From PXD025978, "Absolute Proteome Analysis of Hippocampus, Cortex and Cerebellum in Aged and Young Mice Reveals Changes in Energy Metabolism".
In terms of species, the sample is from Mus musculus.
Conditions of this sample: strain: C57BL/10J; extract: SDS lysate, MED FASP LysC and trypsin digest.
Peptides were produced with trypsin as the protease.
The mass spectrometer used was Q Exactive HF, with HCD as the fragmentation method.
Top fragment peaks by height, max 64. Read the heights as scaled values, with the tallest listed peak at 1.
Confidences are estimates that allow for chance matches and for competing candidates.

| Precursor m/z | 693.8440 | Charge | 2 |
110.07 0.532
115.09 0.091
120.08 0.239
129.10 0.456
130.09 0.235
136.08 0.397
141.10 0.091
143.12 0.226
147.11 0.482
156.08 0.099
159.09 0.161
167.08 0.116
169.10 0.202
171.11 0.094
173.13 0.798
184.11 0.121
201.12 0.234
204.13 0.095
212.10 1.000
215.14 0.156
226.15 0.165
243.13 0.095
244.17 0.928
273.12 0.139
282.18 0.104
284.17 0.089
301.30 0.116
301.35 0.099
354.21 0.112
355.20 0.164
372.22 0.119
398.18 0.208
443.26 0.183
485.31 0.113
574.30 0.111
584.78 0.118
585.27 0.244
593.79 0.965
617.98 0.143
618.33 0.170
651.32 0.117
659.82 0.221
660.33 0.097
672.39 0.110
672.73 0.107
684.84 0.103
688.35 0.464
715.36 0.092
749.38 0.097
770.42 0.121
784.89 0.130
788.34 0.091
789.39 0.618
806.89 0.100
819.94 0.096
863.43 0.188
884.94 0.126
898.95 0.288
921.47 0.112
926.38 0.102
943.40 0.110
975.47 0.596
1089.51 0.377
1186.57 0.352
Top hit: SLPNWTNMAQPK (confident)
Modified residues: none; Theoretical neutral mass: 1385.6762 Da; Precursor mass error: -2.0 ppm; Intensity explained: 62%; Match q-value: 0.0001; Observed mass: 1385.673 Da; Order not shown by the fragments: S1-L2
Fragment matches:
110.07 0.532 (unassigned)
115.09 0.091 (unassigned)
120.08 0.239 (unassigned)
129.10 0.456 (y1-18)
130.09 0.235 (y1-17)
136.08 0.397 (unassigned)
141.10 0.091 (unassigned)
143.12 0.226 (unassigned)
147.11 0.482 (y1)
156.08 0.099 (unassigned)
159.09 0.161 (immonium W)
167.08 0.116 (unassigned)
169.10 0.202 (unassigned)
171.11 0.094 (unassigned)
173.13 0.798 (a2)
184.11 0.121 (int(PN-28))
201.12 0.234 (b2)
204.13 0.095 (unassigned)
212.10 1.000 (int(PN))
215.14 0.156 (unassigned)
226.15 0.165 (y2-18)
243.13 0.095 (unassigned)
244.17 0.928 (y2)
273.12 0.139 (unassigned)
282.18 0.104 (unassigned)
284.17 0.089 (unassigned)
301.30 0.116 (unassigned)
301.35 0.099 (unassigned)
354.21 0.112 (y3-18)
355.20 0.164 (y3-17)
372.22 0.119 (y3)
398.18 0.208 (int(PNW))
443.26 0.183 (y4)
485.31 0.113 (unassigned)
574.30 0.111 (y5)
584.78 0.118 (y10-18^2)
585.27 0.244 (y10-17^2)
593.79 0.965 (y10^2)
617.98 0.143 (unassigned)
618.33 0.170 (unassigned)
651.32 0.117 (unassigned)
659.82 0.221 (unassigned)
660.33 0.097 (unassigned)
672.39 0.110 (unassigned)
672.73 0.107 (unassigned)
684.84 0.103 (prec-18^2)
688.35 0.464 (y6)
715.36 0.092 (unassigned)
749.38 0.097 (unassigned)
770.42 0.121 (unassigned)
784.89 0.130 (unassigned)
788.34 0.091 (unassigned)
789.39 0.618 (y7)
806.89 0.100 (unassigned)
819.94 0.096 (unassigned)
863.43 0.188 (unassigned)
884.94 0.126 (unassigned)
898.95 0.288 (unassigned)
921.47 0.112 (unassigned)
926.38 0.102 (unassigned)
943.40 0.110 (unassigned)
975.47 0.596 (y8)
1089.51 0.377 (y9)
1186.57 0.352 (y10)